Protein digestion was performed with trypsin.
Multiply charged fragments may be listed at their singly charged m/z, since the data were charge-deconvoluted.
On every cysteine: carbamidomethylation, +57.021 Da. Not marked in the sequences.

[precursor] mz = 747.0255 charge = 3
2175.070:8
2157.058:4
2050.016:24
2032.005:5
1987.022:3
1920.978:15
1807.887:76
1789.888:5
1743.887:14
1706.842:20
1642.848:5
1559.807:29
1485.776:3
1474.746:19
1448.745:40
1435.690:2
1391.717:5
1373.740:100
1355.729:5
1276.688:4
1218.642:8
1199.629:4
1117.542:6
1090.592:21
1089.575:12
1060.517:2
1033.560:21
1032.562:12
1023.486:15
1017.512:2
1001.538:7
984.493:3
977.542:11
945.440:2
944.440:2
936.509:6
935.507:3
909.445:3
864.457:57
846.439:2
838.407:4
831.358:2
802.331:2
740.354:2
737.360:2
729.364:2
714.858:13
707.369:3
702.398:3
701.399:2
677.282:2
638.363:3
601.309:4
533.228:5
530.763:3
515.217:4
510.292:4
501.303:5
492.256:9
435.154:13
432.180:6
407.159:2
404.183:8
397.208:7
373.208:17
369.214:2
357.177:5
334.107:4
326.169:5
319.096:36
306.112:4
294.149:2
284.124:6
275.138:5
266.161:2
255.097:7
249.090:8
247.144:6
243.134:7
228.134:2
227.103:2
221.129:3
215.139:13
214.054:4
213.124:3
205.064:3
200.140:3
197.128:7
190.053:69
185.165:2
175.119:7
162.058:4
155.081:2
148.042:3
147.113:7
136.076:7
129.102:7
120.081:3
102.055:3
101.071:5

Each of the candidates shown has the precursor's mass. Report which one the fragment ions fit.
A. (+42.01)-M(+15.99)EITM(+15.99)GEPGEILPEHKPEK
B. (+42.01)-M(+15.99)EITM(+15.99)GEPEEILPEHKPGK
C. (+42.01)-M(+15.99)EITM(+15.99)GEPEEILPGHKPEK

A, that is, (+42.01)-M(+15.99)EITM(+15.99)GEPGEILPEHKPEK. Totals of matched b and y ions: 17 for A, 12 for B and 15 for C.

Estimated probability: 99%
Matched peaks: {"102.055": "imm. E", "129.102": "y1-H2O+", "147.113": "y1+", "155.081": "internal-PG", "162.058": "a1+", "190.053": "b1+", "197.128": "internal-IT-H2O", "205.064": "internal-M(+15.99)G", "215.139": "internal-IT", "227.103": "internal-EP", "243.134": "internal-EI", "249.090": "internal-TM(+15.99)", "255.097": "b2-CH4SO+", "266.161": "internal-HK", "284.124": "internal-GEP", "306.112": "internal-TM(+15.99)G", "319.096": "b2+", "334.107": "internal-M(+15.99)GE", "373.208": "y3+", "397.208": "internal-PGEI", "404.183": "a3+", "432.180": "b3+", "435.154": "internal-TM(+15.99)GE", "492.256": "internal-PEHK", "501.303": "y4+", "510.292": "internal-PGEIL", "515.217": "b4-H2O+", "533.228": "b4+", "638.363": "y5+", "802.331": "b7-CH4SO+", "846.439": "y7-H2O+", "864.457": "y7+", "977.542": "y8+", "1276.688": "y11+", "1355.729": "y12-H2O+", "1373.740": "y12+", "1559.807": "y14+", "1642.848": "y15-CH4SO+", "1706.842": "y15+", "1743.887": "y16-CH4SO+", "1789.888": "y16-H2O+", "1807.887": "y16+", "1920.978": "y17+", "2032.005": "y18-H2O+", "2050.016": "y18+"}